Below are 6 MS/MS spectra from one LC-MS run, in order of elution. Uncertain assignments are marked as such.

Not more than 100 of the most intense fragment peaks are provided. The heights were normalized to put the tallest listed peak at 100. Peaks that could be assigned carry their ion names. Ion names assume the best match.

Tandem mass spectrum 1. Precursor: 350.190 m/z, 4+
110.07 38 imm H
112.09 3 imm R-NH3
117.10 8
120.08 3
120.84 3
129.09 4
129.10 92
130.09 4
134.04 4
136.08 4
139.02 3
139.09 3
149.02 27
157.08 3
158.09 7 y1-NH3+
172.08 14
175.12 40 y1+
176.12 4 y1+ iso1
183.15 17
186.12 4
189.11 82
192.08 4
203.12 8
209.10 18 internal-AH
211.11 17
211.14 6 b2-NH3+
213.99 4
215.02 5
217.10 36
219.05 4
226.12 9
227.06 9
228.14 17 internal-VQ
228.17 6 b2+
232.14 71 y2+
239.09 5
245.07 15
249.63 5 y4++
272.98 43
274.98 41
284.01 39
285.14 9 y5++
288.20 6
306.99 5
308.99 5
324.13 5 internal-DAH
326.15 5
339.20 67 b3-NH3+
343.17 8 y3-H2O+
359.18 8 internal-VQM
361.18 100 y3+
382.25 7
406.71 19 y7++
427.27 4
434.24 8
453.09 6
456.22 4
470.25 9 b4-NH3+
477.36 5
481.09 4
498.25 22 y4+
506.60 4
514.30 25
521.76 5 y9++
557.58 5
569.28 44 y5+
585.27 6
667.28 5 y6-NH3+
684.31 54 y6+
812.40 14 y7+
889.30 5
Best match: KVQMVKDAHEGR, high, 99%
Cleavages seen: 9 of 11
From protein: Kelch-like protein 40 (KLHL40, Q2TBA0)
Residues whose order the peaks leave open: K1-V2, M4-V5

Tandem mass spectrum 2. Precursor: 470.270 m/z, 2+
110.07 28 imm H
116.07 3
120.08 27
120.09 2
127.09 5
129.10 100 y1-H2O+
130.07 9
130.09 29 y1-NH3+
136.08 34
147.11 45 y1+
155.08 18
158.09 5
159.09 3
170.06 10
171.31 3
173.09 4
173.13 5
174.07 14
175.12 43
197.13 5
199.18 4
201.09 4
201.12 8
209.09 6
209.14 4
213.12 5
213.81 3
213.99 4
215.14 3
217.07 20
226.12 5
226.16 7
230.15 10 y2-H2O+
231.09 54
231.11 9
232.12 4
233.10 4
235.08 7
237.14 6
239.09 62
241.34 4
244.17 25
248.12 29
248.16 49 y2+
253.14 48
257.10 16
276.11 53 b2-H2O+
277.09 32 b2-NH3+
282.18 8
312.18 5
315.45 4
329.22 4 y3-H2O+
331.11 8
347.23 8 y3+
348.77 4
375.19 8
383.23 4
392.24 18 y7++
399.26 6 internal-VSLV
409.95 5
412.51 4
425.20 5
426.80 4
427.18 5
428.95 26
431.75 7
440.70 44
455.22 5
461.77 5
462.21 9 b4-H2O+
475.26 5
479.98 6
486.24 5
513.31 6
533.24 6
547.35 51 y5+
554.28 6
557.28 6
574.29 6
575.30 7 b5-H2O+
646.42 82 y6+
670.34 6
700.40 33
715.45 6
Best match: (+42.01)-NHVSLVTK, high, 99%
Cleavages seen: 6 of 7
From protein: Kelch-like protein 40 (KLHL40, Q2TBA0)
Residues whose order the peaks leave open: S4-L5

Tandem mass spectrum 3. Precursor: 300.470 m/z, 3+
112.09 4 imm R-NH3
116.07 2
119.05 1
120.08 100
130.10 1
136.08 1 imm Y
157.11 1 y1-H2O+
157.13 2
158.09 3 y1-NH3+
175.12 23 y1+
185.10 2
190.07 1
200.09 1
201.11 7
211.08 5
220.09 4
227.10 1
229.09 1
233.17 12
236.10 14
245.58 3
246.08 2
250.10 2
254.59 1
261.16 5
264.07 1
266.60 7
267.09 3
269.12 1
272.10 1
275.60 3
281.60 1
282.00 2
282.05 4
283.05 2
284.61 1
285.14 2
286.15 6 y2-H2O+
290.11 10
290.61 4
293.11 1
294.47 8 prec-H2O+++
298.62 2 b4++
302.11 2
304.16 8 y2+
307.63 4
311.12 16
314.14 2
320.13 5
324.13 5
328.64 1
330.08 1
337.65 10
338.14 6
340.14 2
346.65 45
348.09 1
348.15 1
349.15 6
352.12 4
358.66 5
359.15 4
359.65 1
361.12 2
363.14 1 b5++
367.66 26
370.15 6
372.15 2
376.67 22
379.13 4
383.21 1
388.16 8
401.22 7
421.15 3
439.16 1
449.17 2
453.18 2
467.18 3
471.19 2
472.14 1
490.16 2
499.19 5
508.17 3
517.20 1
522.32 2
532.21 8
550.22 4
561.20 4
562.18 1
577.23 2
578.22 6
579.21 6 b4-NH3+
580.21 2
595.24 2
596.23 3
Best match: M(+15.99)REYER, very low, 35%

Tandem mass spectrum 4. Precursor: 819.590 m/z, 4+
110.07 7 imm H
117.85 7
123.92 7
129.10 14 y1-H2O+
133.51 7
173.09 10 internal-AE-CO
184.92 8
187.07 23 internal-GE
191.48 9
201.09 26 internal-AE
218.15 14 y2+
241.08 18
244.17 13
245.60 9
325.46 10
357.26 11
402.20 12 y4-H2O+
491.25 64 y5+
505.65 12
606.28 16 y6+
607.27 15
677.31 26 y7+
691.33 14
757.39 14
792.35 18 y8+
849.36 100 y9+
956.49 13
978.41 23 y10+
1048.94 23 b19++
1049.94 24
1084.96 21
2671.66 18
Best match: SRGEQEGDEEEEGHIVDAEAEEGDADASDAK isolated at M+1, medium, 65%; alternatively SRGEQ(+0.98)EGDEEEEGHIVDAEAEEGDADASDAK, very low, 20%
The 1 Da shift has two readings: isotope or deamidation.
From protein: DNA-directed RNA polymerase I subunit RPA1 (POLR1A, O95602)

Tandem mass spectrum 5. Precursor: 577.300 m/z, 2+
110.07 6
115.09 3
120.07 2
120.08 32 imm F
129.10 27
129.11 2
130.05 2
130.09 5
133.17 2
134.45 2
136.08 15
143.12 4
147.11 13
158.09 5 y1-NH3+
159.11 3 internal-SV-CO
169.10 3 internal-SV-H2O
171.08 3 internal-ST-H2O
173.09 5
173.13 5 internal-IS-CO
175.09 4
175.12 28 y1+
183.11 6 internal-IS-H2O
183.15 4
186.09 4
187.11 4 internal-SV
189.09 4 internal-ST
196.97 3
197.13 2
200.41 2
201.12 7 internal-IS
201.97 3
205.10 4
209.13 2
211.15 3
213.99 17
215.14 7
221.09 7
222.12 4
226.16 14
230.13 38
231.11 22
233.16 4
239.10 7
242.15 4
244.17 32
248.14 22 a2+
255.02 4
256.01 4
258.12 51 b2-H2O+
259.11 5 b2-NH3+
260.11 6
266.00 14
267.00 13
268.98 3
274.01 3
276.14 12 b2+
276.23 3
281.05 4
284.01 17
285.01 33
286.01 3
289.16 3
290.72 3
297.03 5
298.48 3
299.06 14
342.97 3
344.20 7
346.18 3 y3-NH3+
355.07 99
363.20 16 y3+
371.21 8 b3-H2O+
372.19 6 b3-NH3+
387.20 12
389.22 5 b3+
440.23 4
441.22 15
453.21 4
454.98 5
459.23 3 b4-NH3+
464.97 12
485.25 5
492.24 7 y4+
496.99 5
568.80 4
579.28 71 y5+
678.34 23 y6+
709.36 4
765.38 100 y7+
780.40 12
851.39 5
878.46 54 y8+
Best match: QFISVSESTR, high, 99%
Cleavages seen: 7 of 9
From protein: Breast cancer type 2 susceptibility protein (BRCA2, P51587)
Residues whose order the peaks leave open: Q1-F2, S8-T9

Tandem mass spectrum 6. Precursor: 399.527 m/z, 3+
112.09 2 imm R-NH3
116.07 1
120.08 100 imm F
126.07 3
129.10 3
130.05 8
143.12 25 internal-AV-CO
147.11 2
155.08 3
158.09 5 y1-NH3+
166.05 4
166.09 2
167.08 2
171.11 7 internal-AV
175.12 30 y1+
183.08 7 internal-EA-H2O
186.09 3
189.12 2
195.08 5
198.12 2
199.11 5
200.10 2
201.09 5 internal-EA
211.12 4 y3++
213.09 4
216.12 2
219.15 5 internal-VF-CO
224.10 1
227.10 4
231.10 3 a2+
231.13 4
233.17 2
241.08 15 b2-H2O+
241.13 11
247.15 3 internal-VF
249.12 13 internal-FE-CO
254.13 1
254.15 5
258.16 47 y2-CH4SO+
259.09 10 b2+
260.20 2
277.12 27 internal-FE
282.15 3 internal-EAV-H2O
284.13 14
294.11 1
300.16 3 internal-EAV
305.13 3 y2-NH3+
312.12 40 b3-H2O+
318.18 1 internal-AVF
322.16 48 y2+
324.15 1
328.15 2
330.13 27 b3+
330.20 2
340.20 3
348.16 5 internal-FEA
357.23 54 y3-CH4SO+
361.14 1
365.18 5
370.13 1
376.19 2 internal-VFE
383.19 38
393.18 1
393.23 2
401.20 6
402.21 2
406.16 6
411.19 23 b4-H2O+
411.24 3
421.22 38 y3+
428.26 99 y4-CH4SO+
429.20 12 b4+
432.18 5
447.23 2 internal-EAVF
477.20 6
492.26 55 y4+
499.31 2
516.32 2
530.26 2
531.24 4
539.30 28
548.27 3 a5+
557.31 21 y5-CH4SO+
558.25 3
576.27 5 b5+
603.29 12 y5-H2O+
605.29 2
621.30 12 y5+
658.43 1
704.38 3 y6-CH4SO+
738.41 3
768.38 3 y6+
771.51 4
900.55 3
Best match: EEAVFEAVM(+15.99)R, high, 99%
Cleavages seen: 8 of 9
From protein: Kelch-like protein 40 (KLHL40, Q2TBA0)
Residues whose order the peaks leave open: none

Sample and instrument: Sample species: Homo sapiens. Digestion protease: trypsin. Fragmentation method: HCD.